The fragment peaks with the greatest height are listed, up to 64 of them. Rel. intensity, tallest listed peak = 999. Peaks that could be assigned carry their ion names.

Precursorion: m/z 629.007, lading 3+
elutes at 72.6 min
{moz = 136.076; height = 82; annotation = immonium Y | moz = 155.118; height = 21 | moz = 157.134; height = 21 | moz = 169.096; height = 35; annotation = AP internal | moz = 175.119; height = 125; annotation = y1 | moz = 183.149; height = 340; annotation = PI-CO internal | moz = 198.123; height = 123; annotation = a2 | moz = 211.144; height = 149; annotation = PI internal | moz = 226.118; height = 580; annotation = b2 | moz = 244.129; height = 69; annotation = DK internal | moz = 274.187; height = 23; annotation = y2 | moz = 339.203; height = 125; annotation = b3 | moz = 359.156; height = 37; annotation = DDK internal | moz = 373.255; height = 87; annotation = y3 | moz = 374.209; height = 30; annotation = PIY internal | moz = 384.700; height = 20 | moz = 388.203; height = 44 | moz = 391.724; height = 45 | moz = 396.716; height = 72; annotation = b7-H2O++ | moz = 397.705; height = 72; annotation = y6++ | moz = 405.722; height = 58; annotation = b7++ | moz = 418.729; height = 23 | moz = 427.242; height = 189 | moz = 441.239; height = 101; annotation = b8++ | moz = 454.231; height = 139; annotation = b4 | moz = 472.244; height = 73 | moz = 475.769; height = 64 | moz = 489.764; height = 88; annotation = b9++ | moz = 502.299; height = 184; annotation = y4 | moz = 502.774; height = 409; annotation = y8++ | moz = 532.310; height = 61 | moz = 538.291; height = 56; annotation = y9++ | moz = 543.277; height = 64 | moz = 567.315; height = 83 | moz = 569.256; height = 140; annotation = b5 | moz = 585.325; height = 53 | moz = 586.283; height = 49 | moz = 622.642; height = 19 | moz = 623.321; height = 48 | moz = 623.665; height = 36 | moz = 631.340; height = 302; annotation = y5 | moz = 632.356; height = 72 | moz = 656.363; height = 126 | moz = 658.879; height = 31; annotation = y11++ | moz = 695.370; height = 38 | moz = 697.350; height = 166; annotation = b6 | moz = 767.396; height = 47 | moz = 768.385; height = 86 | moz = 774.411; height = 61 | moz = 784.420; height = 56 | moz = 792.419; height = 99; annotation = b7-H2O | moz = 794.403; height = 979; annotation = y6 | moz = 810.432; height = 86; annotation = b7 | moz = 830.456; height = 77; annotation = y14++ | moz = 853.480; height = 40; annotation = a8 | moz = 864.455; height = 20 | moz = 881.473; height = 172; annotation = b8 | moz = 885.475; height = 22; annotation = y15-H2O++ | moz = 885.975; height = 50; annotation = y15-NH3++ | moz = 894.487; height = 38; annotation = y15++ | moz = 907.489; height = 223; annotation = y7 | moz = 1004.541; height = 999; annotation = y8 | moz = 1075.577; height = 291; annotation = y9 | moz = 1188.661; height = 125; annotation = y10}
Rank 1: PQIDDKLAPIYEEVVR, probability 0.99
Molecular formula: C85H137N21O27
Calculated monoisotopic mass: 1883.9993 Da
Share of listed intensity explained: 83%
Protein: Glutamate dehydrogenase (Pden_3872, A1B8U4)
Protein positions: 2-17
Organism: Paracoccus denitrificans
Measured neutral mass: 1883.999 Da
Residues whose order the peaks leave open: none

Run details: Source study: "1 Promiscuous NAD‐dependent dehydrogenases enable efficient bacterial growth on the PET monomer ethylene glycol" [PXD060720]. Sample: Paracoccus denitrificans SD1. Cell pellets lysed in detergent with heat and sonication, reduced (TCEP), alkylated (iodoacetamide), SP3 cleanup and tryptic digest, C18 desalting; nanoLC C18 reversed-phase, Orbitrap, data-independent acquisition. The sample: material: cells. Protease: trypsin. Run on Orbitrap Exploris 480, fragmented with HCD.